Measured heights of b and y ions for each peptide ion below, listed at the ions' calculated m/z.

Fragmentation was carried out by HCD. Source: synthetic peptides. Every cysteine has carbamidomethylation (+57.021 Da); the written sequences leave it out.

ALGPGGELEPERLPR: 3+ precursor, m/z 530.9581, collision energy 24
175.119   1% "y1"
185.128   15% "b2"
242.150   5% "b3"
271.182   1% "y4++"
272.172   1% "y2"
339.203   1% "b4"
384.230   2% "y6++"
385.256   1% "y3"
396.224   1% "b5"
448.751   1% "y7++"
453.246   1% "b6"
505.293   4% "y8++"
541.357   1% "y4"
569.814   2% "y9++"
582.288   1% "b7"
598.325   6% "y10++"
626.836   19% "y11++"
660.351   1% "b13++"
675.362   23% "y12++"
695.372   2% "b8"
703.873   100% "y13++"
760.415   1% "y14++"
767.452   1% "y6"
824.415   1% "b9"

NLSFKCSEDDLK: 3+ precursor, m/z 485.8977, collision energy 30
147.113   43% "y1"
228.134   26% "b2"
260.197   95% "y2"
315.166   2% "b3"
375.224   15% "y3"
433.682   3% "y7++"
490.251   27% "y4"
497.729   53% "y8++"
571.263   27% "y9++"
614.779   100% "y10++"
619.293   12% "y5"
671.321   12% "y11++"
706.325   30% "y6"
866.356   61% "y7"
994.451   19% "y8"

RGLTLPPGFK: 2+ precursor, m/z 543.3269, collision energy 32
147.113   29% "y1"
271.176   1% "b5++"
294.181   17% "y2"
319.703   12% "b6++"
327.214   1% "b3"
351.203   3% "y3"
368.229   2% "b7++"
396.740   4% "b8++"
428.262   8% "b4"
448.255   25% "y4"
470.274   1% "b9++"
541.346   100% "b5"
545.308   55% "y5"
638.398   11% "b6"
658.392   2% "y6"
735.451   1% "b7"
759.440   1% "y7"
792.473   48% "b8"
872.524   1% "y8"
929.545   3% "y9"
939.541   26% "b9"

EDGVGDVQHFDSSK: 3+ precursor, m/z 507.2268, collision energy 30
147.113   9% "y1"
234.145   4% "y2"
245.077   2% "b2"
302.098   3% "b3"
321.177   14% "y3"
360.669   5% "y6++"
401.167   1% "b4"
424.698   5% "y7++"
436.204   7% "y4"
474.233   17% "y8++"
531.746   12% "y9++"
542.738   1% "b10++"
560.257   100% "y10++"
583.272   16% "y5"
609.791   7% "y11++"
638.302   15% "y12++"
695.815   4% "y13++"
720.331   29% "y6"
800.342   3% "b8"
848.390   9% "y7"
947.458   4% "y8"
1119.506   5% "y10"

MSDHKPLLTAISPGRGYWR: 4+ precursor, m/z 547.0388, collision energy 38
175.119   64% "y1"
405.202   13% "b7++"
446.233   23% "y7++"
461.744   9% "b8++"
489.749   43% "y8++"
512.268   9% "b9++"
546.291   33% "y9++"
547.787   17% "b10++"
581.283   24% "y4"
581.809   56% "y10++"
599.261   19% "b5"
632.333   100% "y11++"
685.369   17% "y18+++"
688.875   23% "y12++"
793.944   62% "y14++"
831.443   18% "b16++"

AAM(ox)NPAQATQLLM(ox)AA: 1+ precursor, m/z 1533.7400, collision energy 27
404.160   20% "b4"
572.250   18% "b6"
700.308   46% "b7"
771.345   70% "b8"
872.393   32% "b9"
962.498   14% "y9"
1000.452   35% "b10"
1113.536   100% "b11"
1130.587   31% "y11"
1226.620   50% "b12"
1373.655   25% "b13"
1444.692   15% "b14"

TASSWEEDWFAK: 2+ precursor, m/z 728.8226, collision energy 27
147.113   15% "y1"
173.092   100% "b2"
218.150   23% "y2"
260.124   25% "b3"
347.156   7% "b4"
365.218   23% "y3"
533.235   5% "b5"
551.298   23% "y4"
555.748   26% "y8++"
599.264   6% "y9++"
642.780   9% "y10++"
662.278   3% "b6"
666.325   19% "y5"
678.299   3% "y11++"
791.321   1% "b7"
795.367   45% "y6"
924.410   81% "y7"
1092.427   3% "b9"
1110.489   51% "y8"
1197.521   40% "y9"
1239.495   1% "b10"
1284.553   74% "y10"
1310.532   1% "b11"
1355.590   3% "y11"

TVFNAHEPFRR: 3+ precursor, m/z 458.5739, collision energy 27
175.119   9% "y1"
201.123   9% "b2"
352.696   2% "y5++"
421.225   3% "y6++"
456.744   3% "y7++"
513.765   15% "y8++"
587.299   100% "y9++"
636.833   7% "y10++"

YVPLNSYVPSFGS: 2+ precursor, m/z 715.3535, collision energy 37
106.050   19% "y1"
163.071   35% "y2"
263.139   22% "b2"
310.140   40% "y3"
397.172   9% "y4"
494.225   100% "y5"
593.293   13% "y6"
674.351   55% "b6"
837.414   12% "b7"

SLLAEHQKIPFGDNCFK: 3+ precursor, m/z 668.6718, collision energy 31
147.113   3% "y1"
201.123   31% "b2"
294.181   3% "y2"
314.207   9% "b3"
385.245   3% "b4"
454.253   2% "b8++"
492.716   51% "y8++"
510.795   13% "b9++"
514.287   1% "b5"
549.258   1% "y9++"
568.255   11% "y4"
651.346   6% "b6"
677.335   1% "y11++"
683.282   1% "y5"
740.303   27% "y6"
745.864   8% "y12++"
779.405   9% "b7"
810.385   3% "y13++"
845.904   16% "y14++"
887.372   24% "y7"
902.446   26% "y15++"
907.500   22% "b8"
984.424   100% "y8"
1020.584   12% "b9"
1097.508   6% "y9"
1225.603   4% "y10"

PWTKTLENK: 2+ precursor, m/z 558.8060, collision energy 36
147.113   35% "y1"
257.145   18% "b4++"
261.156   70% "y2"
284.139   86% "b2"
366.716   3% "y6++"
385.187   21% "b3"
390.198   23% "y3"
503.282   31% "y4"
510.280   16% "y8++"
513.282   9% "b4"
604.330   59% "y5"
614.330   9% "b5"
727.414   4% "b6"
732.425   38% "y6"
833.473   100% "y7"
856.456   10% "b7"
1019.552   44% "y8"

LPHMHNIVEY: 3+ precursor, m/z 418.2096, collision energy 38
182.081   100% "y1"
211.144   11% "b2"
308.655   14% "b5++"
348.203   8% "b3"
365.676   99% "b6++"
410.192   1% "y3"
422.218   11% "b7++"
479.243   7% "b4"
616.302   32% "b5"
730.345   56% "b6"
843.429   8% "b7"

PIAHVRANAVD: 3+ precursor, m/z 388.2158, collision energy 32
134.045   47% "y1"
211.144   17% "b2"
282.181   10% "b3"
337.708   6% "b6++"
373.227   3% "b7++"
419.240   4% "b4"
430.248   100% "b8++"
465.767   23% "b9++"
859.490   16% "b8"
930.527   7% "b9"